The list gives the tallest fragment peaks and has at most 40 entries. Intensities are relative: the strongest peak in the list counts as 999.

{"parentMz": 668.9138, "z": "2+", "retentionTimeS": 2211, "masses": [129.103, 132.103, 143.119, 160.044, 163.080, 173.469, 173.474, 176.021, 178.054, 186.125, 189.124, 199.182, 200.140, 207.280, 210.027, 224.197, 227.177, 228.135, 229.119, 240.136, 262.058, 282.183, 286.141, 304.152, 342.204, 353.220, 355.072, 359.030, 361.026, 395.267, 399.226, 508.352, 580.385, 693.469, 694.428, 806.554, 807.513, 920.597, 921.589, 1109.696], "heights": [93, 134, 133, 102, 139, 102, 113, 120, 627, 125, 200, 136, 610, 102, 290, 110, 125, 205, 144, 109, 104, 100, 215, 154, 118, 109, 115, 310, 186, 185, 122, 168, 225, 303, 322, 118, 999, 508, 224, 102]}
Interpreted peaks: y1 +I at 132.103, y2 +G at 189.124, y3 +D at 304.152, y11 at 1109.696, b2 +NI at 228.135, b7 at 694.428, b8 +I at 807.513, b9 +I at 920.597, y3-H2O at 286.141, y4-H2O at 399.226, a2 at 200.140, int. GK at 186.125, int. II-CO at 199.182, int. II at 227.177, int. LD at 229.119, int. PLA at 282.183, int. ILD at 342.204, int. PLAI at 395.267, int. PLAII at 508.352
Proposed sequence: NIGKPLAIILDGI
P(correct): 0.99
Close rivals: -
PTMs: none
Calculated monoisotopic mass: 1335.8126 Da
Precursor mass error: +0.3 ppm
Backbone bonds with an ion: 7 of 12
Observed mass: 1335.813 Da
Order taken from the database: N1-I2, G3-A7

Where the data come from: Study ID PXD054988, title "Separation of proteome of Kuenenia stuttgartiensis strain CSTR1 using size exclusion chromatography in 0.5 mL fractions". The sample under study is from Candidatus Kuenenia stuttgartensis. Sample conditions: run type: fraction series; strain: CSTR1; material: cell extract; extract: size exclusion fraction F3 (0.5 mL); fraction: F3. Proteolysis: trypsin. Instrument used: Orbitrap Fusion. Fragmentation used: HCD.